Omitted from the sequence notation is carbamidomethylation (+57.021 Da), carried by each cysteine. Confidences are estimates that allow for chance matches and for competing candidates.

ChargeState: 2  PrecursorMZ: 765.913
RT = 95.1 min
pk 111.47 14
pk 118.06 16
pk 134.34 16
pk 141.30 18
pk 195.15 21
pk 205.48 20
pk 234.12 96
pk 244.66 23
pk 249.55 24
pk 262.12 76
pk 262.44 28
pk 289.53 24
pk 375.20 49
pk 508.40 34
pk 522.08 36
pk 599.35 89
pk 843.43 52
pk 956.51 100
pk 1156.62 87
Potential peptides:
* NFISLLDEPNVAAK | 90%
Chemical formula: C69H111N17O22
Explained intensity: 67%
Cleavages seen: 5 of 13
Protein: Tryptophan--tRNA ligase (trpS, P67592)
Taxon: Staphylococcus aureus
Observed mass: 1529.811 Da
Peak annotations:
m/z 234.12: a2
m/z 262.12: b2
m/z 375.20: b3
m/z 599.35: y6
m/z 843.43: y8
m/z 956.51: y9
m/z 1156.62: y11

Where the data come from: Sample organism: Staphylococcus aureus. Enzyme used for proteolysis: trypsin. These spectra were measured on Orbitrap Fusion Lumos.